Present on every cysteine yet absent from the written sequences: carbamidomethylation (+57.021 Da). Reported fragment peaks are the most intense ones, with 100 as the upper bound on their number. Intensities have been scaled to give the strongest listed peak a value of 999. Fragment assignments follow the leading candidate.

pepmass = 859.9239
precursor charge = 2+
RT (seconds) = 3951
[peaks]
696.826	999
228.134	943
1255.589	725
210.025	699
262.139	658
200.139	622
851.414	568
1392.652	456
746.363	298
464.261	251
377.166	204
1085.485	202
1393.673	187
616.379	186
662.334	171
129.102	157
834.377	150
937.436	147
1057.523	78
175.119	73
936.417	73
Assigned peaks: {"y1-H2O": 129.102, "a2": 200.139, "b2": 228.134, "y2": 262.139, "y3": 377.166, "b4": 464.261, "y6": 662.334, "y13++": 696.826, "y14++": 746.363, "y8": 834.377, "prec-NH3++": 851.414, "b10": 1057.523, "y10": 1085.485, "y12": 1255.589, "y13": 1392.652}
Sequence: NIVHGINHGDITADDK
Match confidence: 98%
PTMs: none
Elemental formula: C72H115N23O26
Explained intensity: 83%
Backbone bonds with an ion: 8 of 15
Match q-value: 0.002
Observed mass: 1717.833 Da

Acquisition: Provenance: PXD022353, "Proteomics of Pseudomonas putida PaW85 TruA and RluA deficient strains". The sample was obtained from Pseudomonas putida KT2440. Cells grown in M9 glucose + casamino acids to mid-log (OD580 ~1.0); whole-cell proteome trypsin digested; label-free LC-MS/MS on Agilent 1200 nanoLC with LTQ Orbitrap XL; MaxQuant/Perseus quantification. Experimental condition: strain: PaW85 (KT2440 isogenic); material: whole cells; genotype: truA deletion; medium: M9 glucose + casamino acids; time: mid-log phase. The protease used was trypsin. Acquisition instrument: LTQ Orbitrap XL.